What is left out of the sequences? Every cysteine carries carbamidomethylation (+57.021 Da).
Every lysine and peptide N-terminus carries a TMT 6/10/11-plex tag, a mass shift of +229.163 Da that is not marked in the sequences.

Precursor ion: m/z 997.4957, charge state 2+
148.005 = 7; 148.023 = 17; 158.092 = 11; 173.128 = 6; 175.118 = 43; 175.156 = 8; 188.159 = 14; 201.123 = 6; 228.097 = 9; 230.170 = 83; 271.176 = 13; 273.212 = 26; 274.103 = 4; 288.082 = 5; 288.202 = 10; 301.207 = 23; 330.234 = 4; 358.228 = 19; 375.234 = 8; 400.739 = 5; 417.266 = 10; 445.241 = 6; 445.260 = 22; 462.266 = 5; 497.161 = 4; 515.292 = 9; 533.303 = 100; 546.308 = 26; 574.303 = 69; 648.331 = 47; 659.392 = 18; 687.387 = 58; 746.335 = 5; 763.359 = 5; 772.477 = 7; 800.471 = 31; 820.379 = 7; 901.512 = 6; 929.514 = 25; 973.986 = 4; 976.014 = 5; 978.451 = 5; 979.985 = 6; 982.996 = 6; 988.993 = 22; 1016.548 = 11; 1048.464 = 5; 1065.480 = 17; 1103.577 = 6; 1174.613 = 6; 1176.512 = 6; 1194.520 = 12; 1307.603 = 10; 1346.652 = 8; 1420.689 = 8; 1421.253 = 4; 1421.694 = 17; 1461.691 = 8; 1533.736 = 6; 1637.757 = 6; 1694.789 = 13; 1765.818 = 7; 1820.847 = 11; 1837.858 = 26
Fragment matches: 158.09 y1-NH3+; 173.13 SL-CO internal; 175.12 y1+; 201.12 SL internal; 230.17 intact tag; 271.18 y2-NH3+; 273.21 a1+; 274.10 GSE internal; 288.08 GDD internal; 288.20 y2+; 301.21 b1+; 330.23 a2+; 358.23 b2+; 375.23 y3+; 417.27 a3+; 445.24 y4-NH3+; 445.26 b3+; 462.27 y4+; 515.29 y5-H2O+; 533.30 y5+; 546.31 a4+; 574.30 b4+; 648.33 y6+; 659.39 a5+; 687.39 b5+; 746.34 y7-NH3+; 763.36 y7+; 772.48 a6+; 800.47 b6+; 820.38 y8+; 901.51 a7+; 929.51 b7+; 978.45 y10+; 1016.55 b8+; 1065.48 y11+; 1103.58 b9+; 1174.61 b10+; 1176.51 y12-H2O+; 1194.52 y12+; 1307.60 y13+; 1346.65 b12+; 1420.69 y14+; 1461.69 b13+
Suggested sequence: AGSELLESSAGDDASSLR
Certainty: 99%
Formula: C78[13C]4H137N22[15N]O34; Theoretical neutral mass: 1992.9803 Da; Precursor mass error: -1.7 ppm; Intensity explained: 80%; Backbone bonds with an ion: 17 of 17; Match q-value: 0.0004; Organism: Mus musculus; Measured neutral mass: 1992.977 Da; Residues whose order the peaks leave open: none

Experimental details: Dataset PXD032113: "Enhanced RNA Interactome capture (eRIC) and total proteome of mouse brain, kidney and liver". The sample originates from Mus musculus. Protein cleavage by trypsin. The mass spectrometer was Orbitrap Fusion Lumos.